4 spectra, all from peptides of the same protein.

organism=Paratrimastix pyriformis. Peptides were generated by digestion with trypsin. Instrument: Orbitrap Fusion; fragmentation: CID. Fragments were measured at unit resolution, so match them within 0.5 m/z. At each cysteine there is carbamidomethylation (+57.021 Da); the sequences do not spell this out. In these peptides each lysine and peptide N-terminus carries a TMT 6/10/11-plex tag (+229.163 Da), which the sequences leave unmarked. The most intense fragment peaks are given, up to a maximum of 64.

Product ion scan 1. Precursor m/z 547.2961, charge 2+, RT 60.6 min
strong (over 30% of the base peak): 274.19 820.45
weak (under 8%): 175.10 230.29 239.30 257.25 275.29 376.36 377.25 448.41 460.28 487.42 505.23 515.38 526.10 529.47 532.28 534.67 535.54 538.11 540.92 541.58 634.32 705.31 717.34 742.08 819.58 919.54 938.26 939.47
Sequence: FAGEADVR (very strong)
Explained peaks:
y1	175.10
y2	274.19
y4	460.28
b4	634.32
b6	820.45
b7	919.54
y2-NH3	257.25

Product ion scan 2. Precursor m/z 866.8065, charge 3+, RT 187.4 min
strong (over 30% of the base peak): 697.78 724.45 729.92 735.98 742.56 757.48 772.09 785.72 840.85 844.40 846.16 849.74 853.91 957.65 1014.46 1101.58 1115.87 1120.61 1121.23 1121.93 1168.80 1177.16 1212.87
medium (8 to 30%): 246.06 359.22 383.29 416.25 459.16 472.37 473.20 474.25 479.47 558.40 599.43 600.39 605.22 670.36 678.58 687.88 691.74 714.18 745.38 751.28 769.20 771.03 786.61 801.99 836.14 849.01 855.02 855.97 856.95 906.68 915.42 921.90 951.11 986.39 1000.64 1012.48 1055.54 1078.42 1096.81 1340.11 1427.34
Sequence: GLVDMVLGTPADVDAEVSQLLAR (very strong)
Explained peaks:
y2	246.06
y3	359.22
y4	472.37
y5	600.39
y8	915.42
y10	1101.58
y14++	742.56
b5	745.38
b6	844.40
b7	957.65
b7++	479.47
b8	1014.46
b9	1115.87
b20++	1120.61
b21++	1177.16
y6-NH3	670.36
b22++ or b10	1212.87

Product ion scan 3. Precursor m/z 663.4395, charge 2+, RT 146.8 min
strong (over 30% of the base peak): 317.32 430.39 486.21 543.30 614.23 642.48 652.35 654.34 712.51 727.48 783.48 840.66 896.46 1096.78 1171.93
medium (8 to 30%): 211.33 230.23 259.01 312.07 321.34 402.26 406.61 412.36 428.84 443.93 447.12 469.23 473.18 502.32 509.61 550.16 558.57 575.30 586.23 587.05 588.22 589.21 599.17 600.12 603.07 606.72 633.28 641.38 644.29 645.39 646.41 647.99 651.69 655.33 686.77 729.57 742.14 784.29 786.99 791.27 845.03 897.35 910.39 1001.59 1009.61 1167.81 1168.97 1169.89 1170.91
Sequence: SILALLPLTR (very strong)
Explained peaks:
y4	486.21
y5	599.17
y6	712.51
y7	783.48
y8	896.46
y9	1009.61
b1	317.32
b2	430.39
b3	543.30
b4	614.23
b5	727.48
b6	840.66
y2-NH3	259.01
y4-NH3	469.23
b2-H2O	412.36
a2	402.26
prec-H2O++	654.34
y7 M+1	784.29
y8 M+1	897.35

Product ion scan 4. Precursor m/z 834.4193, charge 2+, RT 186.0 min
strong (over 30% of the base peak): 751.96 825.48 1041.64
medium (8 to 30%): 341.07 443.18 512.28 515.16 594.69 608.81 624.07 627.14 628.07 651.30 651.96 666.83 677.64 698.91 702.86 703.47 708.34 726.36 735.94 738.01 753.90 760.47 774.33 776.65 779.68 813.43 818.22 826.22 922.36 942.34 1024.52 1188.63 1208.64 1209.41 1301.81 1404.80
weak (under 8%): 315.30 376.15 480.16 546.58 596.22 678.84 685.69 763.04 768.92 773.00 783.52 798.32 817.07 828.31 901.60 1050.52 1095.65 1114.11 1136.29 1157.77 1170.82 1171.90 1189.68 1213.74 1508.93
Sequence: NPADWEVFLNSF (very strong)
Explained peaks:
y4	480.16
y6	726.36
b3	512.28
b5	813.43
b6	942.34
b8	1188.63
b9	1301.81
y6-H2O	708.34
y5 or b4	627.14
b7-NH3 or y8-NH3	1024.52
y8 or b7	1041.64
prec-H2O++	825.48
b8 M+1	1189.68

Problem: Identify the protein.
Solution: Narbonolide/10-deoxymethynolide synthase PikA1 (PAPYR_8948, A0ABQ8U9J5).